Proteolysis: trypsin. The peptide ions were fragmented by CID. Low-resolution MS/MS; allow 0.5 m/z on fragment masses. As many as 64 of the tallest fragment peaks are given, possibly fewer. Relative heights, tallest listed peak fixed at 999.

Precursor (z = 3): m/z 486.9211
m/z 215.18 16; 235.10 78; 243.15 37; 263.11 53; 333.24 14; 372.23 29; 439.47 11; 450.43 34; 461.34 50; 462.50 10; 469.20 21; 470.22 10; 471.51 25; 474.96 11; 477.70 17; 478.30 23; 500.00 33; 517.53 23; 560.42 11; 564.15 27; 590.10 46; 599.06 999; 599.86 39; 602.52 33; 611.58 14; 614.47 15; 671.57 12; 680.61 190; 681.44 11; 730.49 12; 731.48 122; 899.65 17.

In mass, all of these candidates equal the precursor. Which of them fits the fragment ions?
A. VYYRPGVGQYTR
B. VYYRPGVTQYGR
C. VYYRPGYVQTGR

Choice C (VYYRPGYVQTGR). Counting the matched b and y ions gives 5 for A, 7 for B and 13 for C.

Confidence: high, 99%
Annotated peaks: 599.06 = y10++, 680.61 = y11++, 235.10 = a2, 263.11 = b2, 461.34 = y4, 590.10 = y10-H2O++, 450.43 = b7++, 500.00 = b8++, 517.53 = y9++, 462.50 = y4 isotope